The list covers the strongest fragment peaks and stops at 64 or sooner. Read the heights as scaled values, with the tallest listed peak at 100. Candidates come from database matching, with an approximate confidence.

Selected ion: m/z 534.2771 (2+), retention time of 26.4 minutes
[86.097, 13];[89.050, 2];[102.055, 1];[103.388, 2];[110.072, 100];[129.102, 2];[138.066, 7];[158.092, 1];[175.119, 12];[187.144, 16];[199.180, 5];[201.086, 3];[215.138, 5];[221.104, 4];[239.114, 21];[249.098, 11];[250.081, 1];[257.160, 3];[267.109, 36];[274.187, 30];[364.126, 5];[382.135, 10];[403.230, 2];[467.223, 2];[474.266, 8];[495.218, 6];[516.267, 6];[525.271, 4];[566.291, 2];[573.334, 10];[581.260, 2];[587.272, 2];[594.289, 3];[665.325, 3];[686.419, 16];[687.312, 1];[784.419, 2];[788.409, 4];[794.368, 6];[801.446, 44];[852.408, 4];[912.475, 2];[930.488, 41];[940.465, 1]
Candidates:
1. HEDLVAEVR (99%)
Modifications: none | Theoretical neutral mass: 1066.5407 Da | Precursor error: -1.0 ppm | Share of listed intensity explained: 86% | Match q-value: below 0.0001 | Source protein: Fructose-1,6-bisphosphatase (Pden_1876, A1B377) | Location: 175-183 | Taxon: Paracoccus denitrificans | Stretches of unproven order: none
Ion assignments: {"86.097": "Imm-L/I", "102.055": "Imm-E", "110.072": "Imm-H", "158.092": "y1-NH3", "175.119": "y1", "201.086": "int AE", "239.114": "a2", "249.098": "b2-H2O", "257.160": "y2-NH3", "267.109": "b2", "274.187": "y2", "364.126": "b3-H2O", "382.135": "b3", "403.230": "y3", "467.223": "a4", "474.266": "y4", "495.218": "b4", "525.271": "precursor-H2O^2", "566.291": "a5", "573.334": "y5", "594.289": "b5", "665.325": "b6", "686.419": "y6", "784.419": "y7-NH3", "794.368": "b7", "801.446": "y7", "912.475": "y8-H2O", "930.488": "y8"}

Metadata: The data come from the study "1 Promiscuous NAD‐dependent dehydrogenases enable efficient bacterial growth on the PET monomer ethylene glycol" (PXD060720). The sample was prepared from Paracoccus denitrificans SD1. Sample conditions: material: cells. Proteolytic enzyme: trypsin. Instrument used: Orbitrap Exploris 480. Fragmentation used: HCD.